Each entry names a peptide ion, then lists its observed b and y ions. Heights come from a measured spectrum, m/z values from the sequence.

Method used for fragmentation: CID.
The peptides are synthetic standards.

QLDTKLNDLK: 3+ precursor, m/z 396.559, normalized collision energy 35
ion 130.602: 2 y2^2
ion 147.113: 3 y1
ion 188.116: 1 y3^2
ion 242.150: 8 b2
ion 245.137: 1 y4^2
ion 260.197: 68 y2
ion 293.663: 1 b5^2
ion 301.679: 4 y5^2
ion 350.205: 1 b6^2
ion 357.177: 7 b3
ion 365.727: 5 y6^2
ion 375.224: 2 y3
ion 407.227: 2 b7^2
ion 416.250: 100 y7^2
ion 458.225: 2 b4
ion 464.740: 20 b8^2
ion 473.764: 44 y8^2
ion 489.267: 5 y4
ion 521.282: 2 b9^2
ion 530.306: 3 y9^2
ion 586.320: 46 b5
ion 602.351: 5 y5
ion 699.404: 1 b6
ion 730.446: 1 y6
ion 813.446: 1 b7
ion 831.493: 1 y7
ion 928.473: 1 b8
ion 946.520: 1 y8

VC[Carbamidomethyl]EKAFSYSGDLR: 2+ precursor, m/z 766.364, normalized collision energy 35
ion 260.106: 7 b2
ion 288.203: 81 y2
ion 368.178: 1 b6^2
ion 389.149: 15 b3
ion 399.193: 1 y7^2
ion 403.230: 2 y3
ion 411.694: 1 b7^2
ion 460.251: 4 y4
ion 493.226: 1 b8^2
ion 508.246: 1 y9^2
ion 517.244: 12 b4
ion 547.283: 18 y5
ion 565.253: 1 b10^2
ion 572.293: 11 y10^2
ion 588.281: 30 b5
ion 622.766: 1 b11^2
ion 636.815: 15 y11^2
ion 679.308: 1 b12^2
ion 710.347: 25 y6
ion 716.830: 29 y12^2
ion 735.349: 28 b6
ion 797.379: 60 y7
ion 822.381: 11 b7
ion 944.447: 100 y8
ion 985.445: 12 b8
ion 1015.484: 96 y9
ion 1072.477: 5 b9
ion 1129.498: 1 b10
ion 1143.579: 21 y10
ion 1244.525: 80 b11
ion 1272.622: 21 y11
ion 1357.609: 4 b12
ion 1432.653: 1 y12

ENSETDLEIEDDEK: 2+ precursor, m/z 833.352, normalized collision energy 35
ion 244.093: 1 b2
ion 276.155: 6 y2
ion 331.125: 1 b3
ion 391.182: 6 y3
ion 439.193: 1 y7^2
ion 460.167: 4 b4
ion 506.209: 29 y4
ion 553.248: 1 y9^2
ion 561.215: 2 b5
ion 635.252: 93 y5
ion 668.294: 3 y11^2
ion 676.242: 8 b6
ion 711.810: 9 y12^2
ion 748.336: 100 y6
ion 768.831: 3 y13^2
ion 789.326: 16 b7
ion 877.379: 87 y7
ion 918.369: 14 b8
ion 990.463: 36 y8
ion 1031.453: 17 b9
ion 1105.490: 43 y9
ion 1160.495: 9 b10
ion 1206.537: 51 y10
ion 1275.522: 6 b11
ion 1335.580: 7 y11
ion 1390.549: 5 b12
ion 1422.612: 17 y12
ion 1519.592: 4 b13